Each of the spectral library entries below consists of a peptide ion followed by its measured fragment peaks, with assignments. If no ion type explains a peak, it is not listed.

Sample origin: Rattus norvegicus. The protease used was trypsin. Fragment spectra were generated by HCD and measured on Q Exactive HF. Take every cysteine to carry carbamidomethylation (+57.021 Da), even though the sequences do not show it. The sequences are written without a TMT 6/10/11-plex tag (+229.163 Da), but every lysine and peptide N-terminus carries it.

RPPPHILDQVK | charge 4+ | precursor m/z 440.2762
101.071,11 imm Q
110.072,16 imm H
230.171,31 cleaved tag
272.168,6 b5^3+
339.219,5 b4^2+
359.248,3 y1-NH3
376.276,100 y1
385.899,9 b8^3+
386.271,4 b1
407.748,80 b5^2+
464.291,30 b6^2+
475.345,27 y2
520.833,8 b7^2+
578.347,38 b8^2+
586.380,17 y3-NH3
603.404,3 y3
633.376,3 b9-H2O^2+
642.380,11 b9^2+
701.408,4 y4-NH3
718.432,7 y4
814.490,3 b5
Confidence in the match: very strong

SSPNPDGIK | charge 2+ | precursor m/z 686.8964
230.171,100 cleaved tag
317.202,16 b1
376.277,34 y1
404.234,27 b2
546.382,52 y3
615.333,16 b4
677.885,19 p-H2O^2+
758.461,22 y5
827.410,38 b6
979.513,14 b8-H2O
997.514,5 b8
1056.588,9 y8
Confidence in the match: very strong

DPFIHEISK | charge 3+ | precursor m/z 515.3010
102.056,3 imm E
110.072,100 imm H
120.081,10 imm F
230.171,21 cleaved tag
239.113,3 int. HE-CO
245.127,2 int. PF
249.099,2 int. HE-H2O
251.150,2 int. IH
267.109,6 int. HE
345.197,16 b1
376.276,26 y1
380.190,1 int. IHE
420.235,12 b5^2+
421.752,9 y5^2+
442.249,4 b2
463.309,29 y2
484.757,11 b6^2+
495.269,3 int. PFIH
541.299,2 b7^2+
561.323,4 a3
576.393,25 y3
589.319,20 b3
600.355,4 y8^2+
674.410,9 a4
687.423,3 y4-H2O
702.405,30 b4
705.436,21 y4
842.499,4 y5
Confidence in the match: very strong